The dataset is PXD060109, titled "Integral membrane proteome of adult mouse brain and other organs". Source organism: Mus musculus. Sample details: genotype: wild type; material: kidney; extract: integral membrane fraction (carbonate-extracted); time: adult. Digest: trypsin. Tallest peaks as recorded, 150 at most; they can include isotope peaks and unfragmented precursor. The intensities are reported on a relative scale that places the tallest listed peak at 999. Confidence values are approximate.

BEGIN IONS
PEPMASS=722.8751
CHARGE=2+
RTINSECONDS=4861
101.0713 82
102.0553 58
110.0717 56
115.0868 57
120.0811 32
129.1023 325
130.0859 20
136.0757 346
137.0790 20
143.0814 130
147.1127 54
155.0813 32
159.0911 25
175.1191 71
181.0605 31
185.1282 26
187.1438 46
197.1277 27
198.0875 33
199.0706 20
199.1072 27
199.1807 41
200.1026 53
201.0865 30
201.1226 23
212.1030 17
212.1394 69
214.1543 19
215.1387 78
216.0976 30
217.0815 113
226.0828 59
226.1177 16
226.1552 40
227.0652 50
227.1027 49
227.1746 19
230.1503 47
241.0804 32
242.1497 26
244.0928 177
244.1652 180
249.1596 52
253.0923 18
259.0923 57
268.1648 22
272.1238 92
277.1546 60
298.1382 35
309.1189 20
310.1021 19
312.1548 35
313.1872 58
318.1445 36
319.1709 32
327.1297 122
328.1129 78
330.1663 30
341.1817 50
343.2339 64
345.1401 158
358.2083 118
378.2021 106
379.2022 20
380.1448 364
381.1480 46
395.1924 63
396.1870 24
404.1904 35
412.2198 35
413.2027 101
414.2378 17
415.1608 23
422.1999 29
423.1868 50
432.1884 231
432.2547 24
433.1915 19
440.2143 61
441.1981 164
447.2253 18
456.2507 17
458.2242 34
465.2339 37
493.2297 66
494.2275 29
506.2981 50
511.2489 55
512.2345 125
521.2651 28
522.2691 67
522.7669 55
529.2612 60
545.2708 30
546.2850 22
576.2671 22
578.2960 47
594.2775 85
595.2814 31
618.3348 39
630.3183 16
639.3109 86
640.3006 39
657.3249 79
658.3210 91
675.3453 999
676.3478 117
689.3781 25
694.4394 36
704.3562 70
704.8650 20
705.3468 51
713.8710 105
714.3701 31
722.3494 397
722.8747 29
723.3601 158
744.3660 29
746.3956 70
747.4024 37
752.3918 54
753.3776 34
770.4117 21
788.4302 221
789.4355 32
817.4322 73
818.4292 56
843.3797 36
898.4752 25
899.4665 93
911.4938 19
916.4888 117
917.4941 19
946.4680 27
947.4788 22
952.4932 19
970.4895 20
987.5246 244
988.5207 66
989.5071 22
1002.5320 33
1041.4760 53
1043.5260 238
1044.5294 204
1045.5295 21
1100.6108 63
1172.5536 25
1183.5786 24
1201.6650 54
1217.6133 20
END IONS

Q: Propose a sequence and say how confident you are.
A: QDTLAQIPGYNPK (99%)

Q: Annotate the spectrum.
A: {"101.07": "a1", "129.10": "y1-H2O", "130.09": "y1-NH3", "136.08": "Y immonium", "137.08": "Y immonium 13C", "147.11": "y1", "155.08": "internal PG", "185.13": "internal LA", "187.14": "internal TL-CO", "197.13": "internal TL-H2O", "199.07": "internal DT-H2O", "200.10": "internal AQ", "212.10": "internal NP", "214.15": "internal QI-CO", "215.14": "internal TL", "216.10": "a2", "217.08": "internal DT", "226.08": "b2-H2O", "226.16": "y2-H2O", "227.07": "b2-NH3", "242.15": "internal QI", "244.09": "b2", "244.17": "y2", "268.16": "internal IPG", "312.15": "internal DTL-H2O", "313.19": "internal LAQ", "318.14": "internal PGY", "327.13": "b3-H2O", "328.11": "b3-NH3", "330.17": "internal DTL", "341.18": "y3-NH3", "345.14": "b3", "358.21": "y3", "414.24": "internal TLAQ", "432.19": "internal PGYN", "433.19": "internal PGYN 13C", "440.21": "b4-H2O", "441.20": "b4-NH3", "458.22": "b4", "511.25": "b5-H2O", "512.23": "b5-NH3", "529.26": "b5", "578.30": "y5", "639.31": "b6-H2O", "657.32": "b6", "658.32": "y6-NH3", "675.35": "y6", "676.35": "y6 13C", "713.87": "precursor-H2O++", "714.37": "precursor-H2O++ 13C", "722.87": "precursor++", "752.39": "b7-H2O", "753.38": "b7-NH3", "788.43": "y7", "789.44": "y7 13C", "899.47": "y8-NH3", "916.49": "y8", "917.49": "y8 13C", "970.49": "y9-NH3", "987.52": "y9", "988.52": "y9 13C", "1100.61": "y10", "1183.58": "b11-H2O", "1201.67": "y11"}